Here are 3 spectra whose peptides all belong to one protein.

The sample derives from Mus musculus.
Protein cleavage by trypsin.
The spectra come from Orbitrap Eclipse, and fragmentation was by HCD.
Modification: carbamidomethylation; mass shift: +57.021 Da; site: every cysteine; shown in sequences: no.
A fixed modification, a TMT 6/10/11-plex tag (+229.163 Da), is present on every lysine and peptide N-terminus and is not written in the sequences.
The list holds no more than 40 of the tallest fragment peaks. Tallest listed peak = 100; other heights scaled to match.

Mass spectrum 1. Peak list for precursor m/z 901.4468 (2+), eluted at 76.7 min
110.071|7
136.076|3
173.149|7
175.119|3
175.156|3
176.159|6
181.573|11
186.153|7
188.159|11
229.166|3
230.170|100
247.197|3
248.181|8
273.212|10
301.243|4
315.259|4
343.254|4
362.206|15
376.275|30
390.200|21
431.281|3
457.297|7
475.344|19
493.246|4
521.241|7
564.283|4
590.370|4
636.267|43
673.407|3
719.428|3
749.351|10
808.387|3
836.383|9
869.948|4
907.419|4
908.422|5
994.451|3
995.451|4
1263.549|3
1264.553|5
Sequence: CMDLSASAM[Oxidation]DVK
How sure: confident, 99%
Alternative assignments: none
Ions assigned: 230.170 [whole tag] | 362.206 [a1] | 376.275 [y1] | 390.200 [b1] | 475.344 [y2] | 493.246 [a2] | 521.241 [b2] | 590.370 [y3] | 636.267 [b3] | 673.407 [y4-CH4SO] | 749.351 [b4] | 808.387 [a5] | 836.383 [b5] | 907.419 [b6] | 908.422 [b6 M+1] | 994.451 [b7] | 995.451 [b7 M+1] | 1263.549 [b10-CH4SO]

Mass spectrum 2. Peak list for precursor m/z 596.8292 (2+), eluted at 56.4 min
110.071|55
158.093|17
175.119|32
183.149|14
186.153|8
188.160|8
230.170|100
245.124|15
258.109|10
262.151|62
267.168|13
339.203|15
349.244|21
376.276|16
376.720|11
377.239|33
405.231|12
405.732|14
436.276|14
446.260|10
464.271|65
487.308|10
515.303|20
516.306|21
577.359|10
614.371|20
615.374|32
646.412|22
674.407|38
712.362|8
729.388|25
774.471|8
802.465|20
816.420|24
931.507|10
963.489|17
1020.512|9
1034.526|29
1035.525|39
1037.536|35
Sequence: FSPIQESR
How sure: confident, 99%
Alternative assignments: none
Ions assigned: 158.093 [y1-NH3] | 175.119 [y1] | 230.170 [whole tag] | 245.124 [y2-NH3] | 258.109 [int. QE] | 262.151 [y2] | 339.203 [int. PIQ] | 349.244 [a1] | 377.239 [b1] | 436.276 [a2] | 446.260 [b2-H2O] | 464.271 [b2] | 646.412 [a4] | 674.407 [b4] | 712.362 [y6-NH3] | 729.388 [y6] | 774.471 [a5] | 802.465 [b5] | 816.420 [y7] | 931.507 [b6]

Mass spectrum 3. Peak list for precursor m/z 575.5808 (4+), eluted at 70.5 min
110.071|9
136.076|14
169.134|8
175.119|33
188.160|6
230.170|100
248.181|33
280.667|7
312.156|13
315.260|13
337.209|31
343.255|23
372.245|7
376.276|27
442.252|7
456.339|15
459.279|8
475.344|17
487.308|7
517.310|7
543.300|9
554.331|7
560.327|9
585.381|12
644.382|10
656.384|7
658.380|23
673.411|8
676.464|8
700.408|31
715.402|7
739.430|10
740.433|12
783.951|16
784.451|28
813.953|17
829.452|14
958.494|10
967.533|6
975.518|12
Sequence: IIEDEEKPVDLTAGRR
How sure: confident, 99%
Alternative assignments: none
Ions assigned: 175.119 [y1] | 230.170 [whole tag] | 280.667 [y5^2] | 312.156 [int. PVD] | 315.260 [a1] | 337.209 [y6^2] | 343.255 [b1] | 442.252 [y4-NH3] | 456.339 [b2] | 459.279 [y4] | 487.308 [int. EK] | 543.300 [y5-NH3] | 560.327 [y5] | 585.381 [b3] | 656.384 [y6-NH3] | 658.380 [b7^2] | 673.411 [y6] | 700.408 [b4] | 813.953 [b10^2] | 829.452 [b5] | 958.494 [b6] | 967.533 [y9-NH3]

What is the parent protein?
Protein piccolo (Pclo, Q9QYX7).